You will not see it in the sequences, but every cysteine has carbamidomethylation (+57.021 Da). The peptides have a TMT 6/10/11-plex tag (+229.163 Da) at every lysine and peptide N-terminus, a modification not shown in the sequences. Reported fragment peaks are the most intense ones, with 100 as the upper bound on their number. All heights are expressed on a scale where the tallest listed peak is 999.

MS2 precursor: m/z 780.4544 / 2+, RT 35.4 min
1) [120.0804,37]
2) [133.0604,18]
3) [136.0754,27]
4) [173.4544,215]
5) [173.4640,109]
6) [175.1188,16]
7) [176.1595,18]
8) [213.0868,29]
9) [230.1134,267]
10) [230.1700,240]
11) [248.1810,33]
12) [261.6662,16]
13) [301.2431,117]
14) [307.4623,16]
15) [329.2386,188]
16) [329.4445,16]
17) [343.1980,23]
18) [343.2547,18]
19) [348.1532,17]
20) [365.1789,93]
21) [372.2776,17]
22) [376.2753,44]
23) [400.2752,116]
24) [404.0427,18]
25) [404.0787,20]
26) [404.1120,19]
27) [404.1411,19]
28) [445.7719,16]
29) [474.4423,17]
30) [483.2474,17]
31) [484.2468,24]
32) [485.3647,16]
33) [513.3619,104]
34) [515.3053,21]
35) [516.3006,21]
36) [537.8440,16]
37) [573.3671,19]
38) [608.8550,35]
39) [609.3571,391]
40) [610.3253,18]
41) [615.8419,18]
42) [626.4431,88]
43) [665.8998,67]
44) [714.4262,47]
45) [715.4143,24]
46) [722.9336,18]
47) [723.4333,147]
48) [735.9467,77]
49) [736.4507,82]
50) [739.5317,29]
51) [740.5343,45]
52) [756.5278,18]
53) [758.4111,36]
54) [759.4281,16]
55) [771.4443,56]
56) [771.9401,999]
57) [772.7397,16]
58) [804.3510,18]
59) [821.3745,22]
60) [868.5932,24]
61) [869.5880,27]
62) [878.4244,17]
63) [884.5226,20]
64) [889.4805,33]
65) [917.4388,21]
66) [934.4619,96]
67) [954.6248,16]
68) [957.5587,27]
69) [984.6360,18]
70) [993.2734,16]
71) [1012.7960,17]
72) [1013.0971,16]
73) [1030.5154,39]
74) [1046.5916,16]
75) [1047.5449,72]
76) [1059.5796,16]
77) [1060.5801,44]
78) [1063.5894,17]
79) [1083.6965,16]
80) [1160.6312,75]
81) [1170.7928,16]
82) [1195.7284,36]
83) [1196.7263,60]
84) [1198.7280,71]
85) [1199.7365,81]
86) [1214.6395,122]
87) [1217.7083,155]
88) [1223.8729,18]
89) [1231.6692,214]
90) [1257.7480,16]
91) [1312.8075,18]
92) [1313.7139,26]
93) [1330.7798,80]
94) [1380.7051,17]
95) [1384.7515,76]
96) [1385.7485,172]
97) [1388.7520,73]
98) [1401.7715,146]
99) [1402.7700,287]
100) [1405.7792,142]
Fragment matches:
ion	m/z
y(1)	133.0604
y(2)	230.1134
y(3)	343.1980
y(7)	821.3745
y(8)	934.4619
y(9)	1047.5449
y(10)	1160.6312
y(11)	1231.6692
b(1)	329.2386
b(2)	400.2752
b(3)	513.3619
b(4)	626.4431
b(5)	739.5317
b(9)	1217.7083
b(10)	1330.7798
y(2)-NH3	213.0868
y(7)-NH3	804.3510
y(8)-NH3	917.4388
y(9)-NH3	1030.5154
y(11)-NH3	1214.6395
a(1)	301.2431
a(2)	372.2776
a(3)	485.3647
precursor-H2O^2+	771.4443
precursor-NH3^2+	771.9401
internal D[Cation:Na]LP	348.1532
tag ion	230.1700
Proposed peptide: VALILQNVDLPN and a sodium ion in place of a proton (+21.982 Da), position not fixed by the fragments 90%
Protein match: 1,4-alpha-glucan-branching enzyme (GBE1, Q04446); Protein positions: 691-702; Neutral mass: 1558.894 Da

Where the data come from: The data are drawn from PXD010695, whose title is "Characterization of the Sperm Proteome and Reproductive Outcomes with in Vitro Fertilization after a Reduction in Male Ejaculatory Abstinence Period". The sample was prepared from Homo sapiens. The sample: material: sperm from semen; clinical group: normal. Digestion was done with trypsin. Recorded with HCD fragmentation (instrument: Orbitrap Fusion).